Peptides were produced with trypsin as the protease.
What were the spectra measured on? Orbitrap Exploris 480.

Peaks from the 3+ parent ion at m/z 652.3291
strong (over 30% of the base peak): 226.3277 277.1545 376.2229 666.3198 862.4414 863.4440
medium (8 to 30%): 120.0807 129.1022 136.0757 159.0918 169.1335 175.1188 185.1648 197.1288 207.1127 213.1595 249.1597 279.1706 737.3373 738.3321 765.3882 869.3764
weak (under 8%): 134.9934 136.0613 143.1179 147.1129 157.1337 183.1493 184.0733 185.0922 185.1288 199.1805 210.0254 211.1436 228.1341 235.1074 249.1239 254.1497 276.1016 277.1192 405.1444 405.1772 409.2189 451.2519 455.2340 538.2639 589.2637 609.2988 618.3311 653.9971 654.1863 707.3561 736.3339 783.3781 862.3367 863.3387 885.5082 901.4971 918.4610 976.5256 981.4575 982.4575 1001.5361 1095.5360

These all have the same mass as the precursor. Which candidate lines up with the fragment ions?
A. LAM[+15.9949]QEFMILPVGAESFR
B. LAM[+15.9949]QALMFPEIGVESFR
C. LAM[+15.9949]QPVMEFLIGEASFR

LAM[+15.9949]QEFMILPVGAESFR, option A. b and y ion matches: 10 for A, 4 for B and 5 for C.

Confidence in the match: 0.98
Fragment annotation: y1 at 175.1188 | y3 at 409.2189 | y4 at 538.2639 | y5 at 609.2988 | y6 at 666.3198 | y7 at 765.3882 | y8 at 862.4414 | b2 at 185.1288 | b5 at 589.2637 | b6 at 736.3339 | a2 at 157.1337 | int. VGA at 228.1341 | int. PVG at 254.1497 | int. M[+15.9949]QE at 405.1444 | int. QEF at 405.1772 | imm F at 120.0807